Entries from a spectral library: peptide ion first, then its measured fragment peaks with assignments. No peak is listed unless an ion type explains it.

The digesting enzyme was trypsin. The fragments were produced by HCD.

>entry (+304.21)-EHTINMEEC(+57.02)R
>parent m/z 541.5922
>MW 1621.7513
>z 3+
Peak	Peak m/z	Height	label
1	102.056	70	Imm-E
2	104.053	44	Imm-M
3	110.072	999	Imm-H
4	112.087	67	Imm-R-NH3
5	158.093	105	y1-NH3
6	175.119	280	y1
7	187.144	133	internal-TI-CO
8	215.139	34	internal-TI
9	218.096	32	internal-NM-CO
10	221.104	31	internal-HT-H2O
11	228.135	29	internal-IN
12	239.114	32	internal-HT
13	246.091	51	internal-NM
14	261.090	20	internal-ME
15	286.162	438	b2++
16	305.215	97	cleaved tag
17	318.123	127	y2-NH3
18	327.681	341	b3-H2O++
19	335.150	274	y2
20	336.686	284	b3++
21	375.134	35	internal-NME
22	384.222	24	b4-H2O++
23	406.262	85	a1
24	434.258	767	b1
25	441.245	49	b5-H2O++
26	447.166	28	y3-NH3
27	450.250	49	b5++
28	464.193	132	y3
29	504.178	22	internal-NMEE
30	543.322	79	a2
31	571.317	232	b2
32	575.225	31	y4-H2O
33	586.255	33	y9-H2O++
34	593.235	140	y4
35	644.369	23	a3
36	654.355	56	b3-H2O
37	672.365	58	b3
38	724.276	200	y5
39	821.293	163	y6-NH3
40	838.319	507	y6
41	934.376	23	y7-NH3
42	951.403	183	y7
43	1052.452	72	y8
Assignment confidence: almost certain, 99%

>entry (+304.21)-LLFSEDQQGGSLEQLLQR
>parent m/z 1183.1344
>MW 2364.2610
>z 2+
Peak	Peak m/z	Height	label
1	101.071	22	Imm-Q
2	112.087	24	Imm-R-NH3
3	158.093	28	y1-NH3
4	175.119	283	y1
5	242.150	32	internal-QL
6	286.151	66	y2-NH3
7	303.178	89	y2
8	305.215	255	cleaved tag
9	371.193	19	internal-LEQ
10	390.304	340	a1
11	399.237	39	y3-NH3
12	416.262	105	y3
13	418.299	999	b1
14	503.388	74	a2
15	529.347	94	y4
16	531.383	645	b2
17	640.378	32	y5-NH3
18	650.459	98	a3
19	657.405	293	y5
20	678.452	358	b3
21	737.489	24	a4
22	747.473	31	b4-H2O
23	765.483	126	b4
24	786.447	82	y6
25	866.531	31	a5
26	876.516	29	b5-H2O
27	894.526	129	b5
28	899.533	64	y7
29	986.563	73	y8
30	1009.554	340	b6
31	1043.587	100	y9
32	1100.607	279	y10
33	1109.623	23	a7
34	1137.612	103	b7
35	1174.134	115	precursor-H2O++
36	1211.642	54	y11-NH3
37	1228.667	144	y11
38	1237.680	21	a8
39	1265.672	110	b8
40	1322.691	61	b9
41	1338.713	72	y12-H2O
42	1339.701	210	y12-NH3
43	1356.725	675	y12
44	1379.717	37	b10
45	1448.734	19	b11-H2O
46	1454.730	37	y13-NH3
47	1466.749	42	b11
48	1471.752	194	y13
49	1561.812	20	b12-H2O
50	1579.838	25	b12
51	1582.783	22	y14-H2O
52	1600.794	92	y14
53	1669.817	21	y15-H2O
54	1670.820	26	y15-H2O iso1
55	1687.827	334	y15
56	1708.871	44	b13
57	1816.879	18	y16-H2O
58	1834.896	271	y16
59	1836.928	26	b14
60	1947.982	275	y17
61	1950.013	25	b15
Assignment confidence: almost certain, 99%